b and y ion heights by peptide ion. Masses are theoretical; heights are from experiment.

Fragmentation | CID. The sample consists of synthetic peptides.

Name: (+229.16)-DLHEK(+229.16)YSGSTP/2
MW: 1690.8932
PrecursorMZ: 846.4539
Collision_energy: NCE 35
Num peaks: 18
345.197 24 b1+
458.281 7 b2+
541.324 13 b5++
595.340 8 b3+
617.817 2 y9++
622.856 17 b6++
666.372 12 b7++
674.359 3 y10++
694.882 21 b8++
724.383 26 b4+
738.398 40 b9++
788.922 100 b10++
968.525 11 y7+
1081.641 4 b5+
1097.568 8 y8+
1234.627 7 y9+
1244.704 2 b6+
1347.711 14 y10+

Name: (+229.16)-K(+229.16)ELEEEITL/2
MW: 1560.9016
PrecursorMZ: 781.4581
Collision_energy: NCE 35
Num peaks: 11
479.802 7 b4++
544.324 13 b5++
587.428 2 b1+
608.845 100 b6++
665.387 87 b7++
716.471 51 b2+
829.555 1 b3+
958.597 2 b4+
1087.640 2 b5+
1216.682 4 b6+
1329.767 3 b7+

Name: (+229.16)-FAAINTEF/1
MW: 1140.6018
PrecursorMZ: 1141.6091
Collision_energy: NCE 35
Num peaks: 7
377.239 14 b1+
448.276 30 b2+
519.313 53 b3+
632.397 50 b4+
746.440 45 b5+
847.488 33 b6+
976.530 100 b7+

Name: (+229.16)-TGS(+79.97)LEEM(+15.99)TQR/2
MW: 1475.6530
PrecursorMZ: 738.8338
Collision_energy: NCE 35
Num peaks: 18
303.178 9 y2+
331.218 10 b1+
388.239 14 b2+
404.225 18 y3+
551.261 38 y4+
555.238 6 b3+
573.728 1 y9++
668.322 26 b4+
680.303 63 y5+
797.364 45 b5+
809.346 23 y6+
922.430 100 y7+
926.407 43 b6+
1073.442 12 b7+
1089.428 5 y8+
1146.450 5 y9+
1174.490 2 b8+
1302.549 9 b9+

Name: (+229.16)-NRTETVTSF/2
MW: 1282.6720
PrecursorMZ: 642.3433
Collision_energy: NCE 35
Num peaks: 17
253.118 16 y2+
344.213 6 b1+
354.166 5 y3+
365.706 27 b4++
416.230 20 b5++
465.764 29 b6++
500.314 5 b2+
516.288 66 b7++
554.282 2 y5+
559.804 100 b8++
601.362 2 b3+
730.405 9 b4+
831.452 8 b5+
930.521 32 b6+
940.473 4 y8+
1031.568 17 b7+
1118.600 5 b8+

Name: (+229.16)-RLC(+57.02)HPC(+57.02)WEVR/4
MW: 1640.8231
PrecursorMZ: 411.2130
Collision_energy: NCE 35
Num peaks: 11
175.119 1 y1+
274.187 7 y2+
351.848 3 b6+++
398.726 100 b4++
403.230 2 y3+
423.700 76 y6++
447.253 1 b5++
456.888 5 b8+++
527.268 2 b6++
589.309 10 y4+
749.340 3 y5+